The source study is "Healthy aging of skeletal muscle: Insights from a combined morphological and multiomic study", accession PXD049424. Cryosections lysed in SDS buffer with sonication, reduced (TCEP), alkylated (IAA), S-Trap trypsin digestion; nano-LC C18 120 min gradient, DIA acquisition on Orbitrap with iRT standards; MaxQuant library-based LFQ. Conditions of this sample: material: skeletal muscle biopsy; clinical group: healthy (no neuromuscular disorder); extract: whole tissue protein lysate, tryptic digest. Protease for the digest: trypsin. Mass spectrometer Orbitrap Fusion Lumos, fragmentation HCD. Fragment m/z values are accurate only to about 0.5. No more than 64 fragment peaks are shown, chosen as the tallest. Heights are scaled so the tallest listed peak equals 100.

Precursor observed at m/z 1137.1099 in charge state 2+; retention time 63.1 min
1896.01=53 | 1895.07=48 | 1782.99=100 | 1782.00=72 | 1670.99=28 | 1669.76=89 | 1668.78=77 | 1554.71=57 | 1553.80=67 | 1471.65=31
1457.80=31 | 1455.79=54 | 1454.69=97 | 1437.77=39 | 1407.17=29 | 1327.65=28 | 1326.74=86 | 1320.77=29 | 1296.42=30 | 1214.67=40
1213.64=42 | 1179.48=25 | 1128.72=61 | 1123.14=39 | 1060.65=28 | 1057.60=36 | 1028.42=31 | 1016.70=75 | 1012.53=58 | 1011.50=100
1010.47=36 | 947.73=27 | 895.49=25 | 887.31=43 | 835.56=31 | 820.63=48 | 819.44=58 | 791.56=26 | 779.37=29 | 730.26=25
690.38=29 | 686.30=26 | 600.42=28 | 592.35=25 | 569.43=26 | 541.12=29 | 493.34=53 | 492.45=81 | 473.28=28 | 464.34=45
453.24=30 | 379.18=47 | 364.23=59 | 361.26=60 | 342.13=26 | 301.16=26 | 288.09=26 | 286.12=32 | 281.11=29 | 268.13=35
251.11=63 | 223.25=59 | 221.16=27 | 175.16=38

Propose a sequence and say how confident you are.
KLHIIDVQLSDAGEYTCVLR
Confidence in the match: strong, 90%

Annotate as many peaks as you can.
* 1011.50 = y9
* 1454.69 = y13
* 1669.76 = y15 iso1
* 1326.74 = y12
* 492.45 = b4
* 1668.78 = y15
* 1016.70 = y18(2+)
* 1782.00 = y16
* 1553.80 = y14
* 361.26 = b3-H2O
* 819.44 = b7
* 1012.53 = y9 iso1
* 1554.71 = y14 iso1
* 1455.79 = y13 iso1
* 1896.01 = y17 iso1
* 1895.07 = y17
* 379.18 = b3
* 1213.64 = y11
* 175.16 = y1
* 1060.65 = b9
* 1327.65 = y12 iso1
* 473.28 = y4-NH3
* 947.73 = b8
* 288.09 = y2
* 791.56 = a7